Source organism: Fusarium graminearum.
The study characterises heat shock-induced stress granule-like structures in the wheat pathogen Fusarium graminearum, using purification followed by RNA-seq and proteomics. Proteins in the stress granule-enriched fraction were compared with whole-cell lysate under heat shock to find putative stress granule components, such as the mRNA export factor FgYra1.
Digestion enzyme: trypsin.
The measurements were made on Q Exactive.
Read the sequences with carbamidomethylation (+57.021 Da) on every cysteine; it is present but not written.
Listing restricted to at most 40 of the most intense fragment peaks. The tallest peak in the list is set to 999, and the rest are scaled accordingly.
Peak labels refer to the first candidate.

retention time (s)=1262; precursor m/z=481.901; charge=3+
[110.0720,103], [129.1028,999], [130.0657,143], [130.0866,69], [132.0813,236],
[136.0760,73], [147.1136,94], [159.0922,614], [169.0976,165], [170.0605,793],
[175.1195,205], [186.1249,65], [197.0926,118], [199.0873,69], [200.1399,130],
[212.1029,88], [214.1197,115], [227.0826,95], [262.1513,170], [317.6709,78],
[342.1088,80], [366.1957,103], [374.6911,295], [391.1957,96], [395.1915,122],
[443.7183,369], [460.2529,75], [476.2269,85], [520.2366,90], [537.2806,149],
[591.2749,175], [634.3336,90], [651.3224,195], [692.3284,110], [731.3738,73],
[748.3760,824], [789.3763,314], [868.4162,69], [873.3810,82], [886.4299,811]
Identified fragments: {"immonium W": 159.0922, "y1": 175.1195, "y2": 262.1513, "y3": 391.1957, "y7²⁺": 395.1915, "y8²⁺": 443.7183, "precursor-NH3³⁺": 476.2269, "y4": 520.2366, "y5": 591.2749, "y6": 692.3284, "y7": 789.3763, "y8-H2O": 868.4162, "y8": 886.4299}
Leading candidate: WGDAKPPTAEESR (99%)
Modified residues: none
Molecular formula: C62H94N18O22
Theoretical neutral mass: 1442.6790 Da
Matched intensity: 37%
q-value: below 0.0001
From protein: Phosphoglycerate mutase family protein (FUG_LOCUS585, A0A2H3FLA1)
Position in protein: 213-225
Protein's organism: Gibberella zeae
Measured neutral mass: 1442.681 Da
Order not shown by the fragments: W1-K5